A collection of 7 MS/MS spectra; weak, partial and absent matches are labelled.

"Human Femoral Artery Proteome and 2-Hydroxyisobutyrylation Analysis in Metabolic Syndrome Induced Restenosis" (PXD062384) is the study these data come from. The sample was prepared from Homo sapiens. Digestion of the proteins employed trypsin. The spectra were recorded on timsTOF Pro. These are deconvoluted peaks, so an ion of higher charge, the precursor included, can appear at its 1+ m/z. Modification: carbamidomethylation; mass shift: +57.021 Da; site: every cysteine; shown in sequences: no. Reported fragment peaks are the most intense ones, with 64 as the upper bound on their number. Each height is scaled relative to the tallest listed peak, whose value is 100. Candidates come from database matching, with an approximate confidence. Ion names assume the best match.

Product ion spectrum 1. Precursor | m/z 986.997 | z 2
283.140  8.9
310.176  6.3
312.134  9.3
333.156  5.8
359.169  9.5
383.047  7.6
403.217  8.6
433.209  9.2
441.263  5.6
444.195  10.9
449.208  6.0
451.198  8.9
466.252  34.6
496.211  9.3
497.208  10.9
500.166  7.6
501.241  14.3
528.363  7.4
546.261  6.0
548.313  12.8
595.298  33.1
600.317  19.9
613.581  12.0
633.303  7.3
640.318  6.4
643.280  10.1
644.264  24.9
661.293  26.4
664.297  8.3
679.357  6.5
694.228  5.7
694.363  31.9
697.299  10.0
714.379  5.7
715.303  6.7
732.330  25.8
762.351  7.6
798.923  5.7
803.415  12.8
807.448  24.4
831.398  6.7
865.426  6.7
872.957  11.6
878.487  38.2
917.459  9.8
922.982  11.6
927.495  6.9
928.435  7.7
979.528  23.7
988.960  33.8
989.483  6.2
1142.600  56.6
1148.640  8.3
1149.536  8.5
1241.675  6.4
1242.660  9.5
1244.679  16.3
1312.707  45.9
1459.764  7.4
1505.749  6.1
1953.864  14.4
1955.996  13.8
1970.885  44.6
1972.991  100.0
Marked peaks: no ion series assigned
Candidate sequences: unknown

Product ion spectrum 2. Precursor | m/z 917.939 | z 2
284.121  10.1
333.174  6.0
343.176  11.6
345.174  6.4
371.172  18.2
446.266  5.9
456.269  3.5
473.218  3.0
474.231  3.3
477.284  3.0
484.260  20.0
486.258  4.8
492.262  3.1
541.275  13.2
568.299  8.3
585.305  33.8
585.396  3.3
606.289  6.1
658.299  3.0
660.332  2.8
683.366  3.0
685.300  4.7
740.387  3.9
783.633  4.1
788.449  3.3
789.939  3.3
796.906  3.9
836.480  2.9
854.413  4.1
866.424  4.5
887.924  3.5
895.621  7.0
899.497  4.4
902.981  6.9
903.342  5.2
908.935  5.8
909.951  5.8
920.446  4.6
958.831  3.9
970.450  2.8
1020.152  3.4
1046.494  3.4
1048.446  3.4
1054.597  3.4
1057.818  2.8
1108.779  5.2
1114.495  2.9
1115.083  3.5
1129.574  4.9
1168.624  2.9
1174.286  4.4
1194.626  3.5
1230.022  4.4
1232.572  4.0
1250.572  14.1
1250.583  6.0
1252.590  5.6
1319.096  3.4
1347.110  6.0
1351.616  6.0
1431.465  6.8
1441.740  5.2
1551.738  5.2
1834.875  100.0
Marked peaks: no ion series assigned
Candidate sequences: unassigned

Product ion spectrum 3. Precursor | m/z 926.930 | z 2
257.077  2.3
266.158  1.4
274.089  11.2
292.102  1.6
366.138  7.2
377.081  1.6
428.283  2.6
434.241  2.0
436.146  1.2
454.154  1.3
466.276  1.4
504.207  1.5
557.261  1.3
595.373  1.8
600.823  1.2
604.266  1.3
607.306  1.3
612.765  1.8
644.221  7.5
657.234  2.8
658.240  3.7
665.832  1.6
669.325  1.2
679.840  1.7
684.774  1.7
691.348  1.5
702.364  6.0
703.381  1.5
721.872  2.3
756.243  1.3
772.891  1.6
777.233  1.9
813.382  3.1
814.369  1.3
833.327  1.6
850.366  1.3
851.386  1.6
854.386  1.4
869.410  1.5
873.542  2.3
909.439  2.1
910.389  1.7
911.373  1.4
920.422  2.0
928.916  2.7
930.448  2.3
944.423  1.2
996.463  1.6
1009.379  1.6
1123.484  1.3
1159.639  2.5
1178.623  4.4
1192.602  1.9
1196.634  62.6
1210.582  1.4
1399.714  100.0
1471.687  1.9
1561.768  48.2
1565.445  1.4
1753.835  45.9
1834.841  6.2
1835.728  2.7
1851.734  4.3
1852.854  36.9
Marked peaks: no ion series assigned
Candidate sequences: no confident match

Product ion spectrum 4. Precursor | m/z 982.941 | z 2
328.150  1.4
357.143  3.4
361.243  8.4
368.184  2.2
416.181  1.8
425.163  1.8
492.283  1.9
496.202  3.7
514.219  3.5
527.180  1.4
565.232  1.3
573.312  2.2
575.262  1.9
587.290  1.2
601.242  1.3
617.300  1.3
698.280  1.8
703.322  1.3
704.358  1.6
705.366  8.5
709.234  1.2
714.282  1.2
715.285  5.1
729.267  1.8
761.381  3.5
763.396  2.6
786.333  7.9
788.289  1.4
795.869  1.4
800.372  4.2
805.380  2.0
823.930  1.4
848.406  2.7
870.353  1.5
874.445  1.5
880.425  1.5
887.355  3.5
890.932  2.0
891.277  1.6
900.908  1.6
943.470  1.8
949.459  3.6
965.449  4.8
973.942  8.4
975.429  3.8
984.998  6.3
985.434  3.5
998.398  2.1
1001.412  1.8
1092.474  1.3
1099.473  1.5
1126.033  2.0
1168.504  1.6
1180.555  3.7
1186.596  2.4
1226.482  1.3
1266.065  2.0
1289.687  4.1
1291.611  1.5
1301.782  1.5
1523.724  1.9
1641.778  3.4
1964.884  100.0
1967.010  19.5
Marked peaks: no ion series assigned
Candidate sequences: none found

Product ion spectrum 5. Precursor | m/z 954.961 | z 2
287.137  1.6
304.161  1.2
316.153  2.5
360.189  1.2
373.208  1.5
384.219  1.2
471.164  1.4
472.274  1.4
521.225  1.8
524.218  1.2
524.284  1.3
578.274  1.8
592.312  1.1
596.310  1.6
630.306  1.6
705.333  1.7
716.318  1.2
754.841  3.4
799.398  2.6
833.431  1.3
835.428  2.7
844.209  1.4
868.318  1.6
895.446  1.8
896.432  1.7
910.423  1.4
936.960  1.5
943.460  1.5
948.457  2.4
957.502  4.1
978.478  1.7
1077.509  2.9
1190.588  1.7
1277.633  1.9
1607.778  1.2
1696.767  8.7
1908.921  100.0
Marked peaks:
precursor 1908.921
y14 1696.767
y12^2 754.841
y8 1077.509
y7 948.457
y10 1277.633
y15-18^2 896.432
y5 705.333
y9 1190.588
y2-17 287.137
y10-18^2 630.306
b9-18 943.460
b5 472.274
y6 833.431
y2 304.161
Candidate sequences: {"VISTACSLEDKQCLER": 0.99}

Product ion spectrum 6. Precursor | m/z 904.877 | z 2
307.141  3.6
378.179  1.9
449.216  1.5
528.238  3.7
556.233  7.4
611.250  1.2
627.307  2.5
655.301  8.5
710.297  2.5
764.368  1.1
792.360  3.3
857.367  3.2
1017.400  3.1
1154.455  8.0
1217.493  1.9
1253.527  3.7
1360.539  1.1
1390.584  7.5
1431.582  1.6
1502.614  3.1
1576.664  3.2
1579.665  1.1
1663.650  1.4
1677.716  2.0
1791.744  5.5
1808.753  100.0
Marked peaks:
precursor 1808.753
b5 655.301
y9 1154.455
y11 1390.584
b4 556.233
a4 528.238
y10 1253.527
y2 307.141
b6 792.360
y12 1576.664
y7 857.367
b12 1502.614
y8 1017.400
y6 710.297
a5 627.307
y13 1677.716
y3 378.179
b11 1431.582
y4 449.216
b10 1360.539
a6 764.368
Candidate sequences: {"MTWHVHCFTCAACK": 0.99}

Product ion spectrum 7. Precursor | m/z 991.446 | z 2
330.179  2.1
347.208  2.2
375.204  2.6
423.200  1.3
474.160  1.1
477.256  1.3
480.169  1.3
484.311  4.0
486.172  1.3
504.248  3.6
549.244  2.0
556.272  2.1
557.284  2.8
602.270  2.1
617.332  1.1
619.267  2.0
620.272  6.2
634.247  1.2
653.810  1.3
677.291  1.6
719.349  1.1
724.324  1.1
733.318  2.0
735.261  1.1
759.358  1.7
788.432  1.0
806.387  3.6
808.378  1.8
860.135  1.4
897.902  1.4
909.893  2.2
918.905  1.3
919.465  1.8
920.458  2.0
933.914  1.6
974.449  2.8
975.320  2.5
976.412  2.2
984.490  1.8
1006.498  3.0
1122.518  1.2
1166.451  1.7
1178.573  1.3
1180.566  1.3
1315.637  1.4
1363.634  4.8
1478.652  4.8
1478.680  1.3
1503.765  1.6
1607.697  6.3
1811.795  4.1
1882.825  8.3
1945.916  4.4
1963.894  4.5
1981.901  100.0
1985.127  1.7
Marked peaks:
precursor 1981.901
b12 1607.697
b11 1478.652
y4 504.248
y3 375.204
y11 1478.680
Candidate sequences: {"ERMSQVM(ox)REWEEAER": 0.55, "other": 0.45}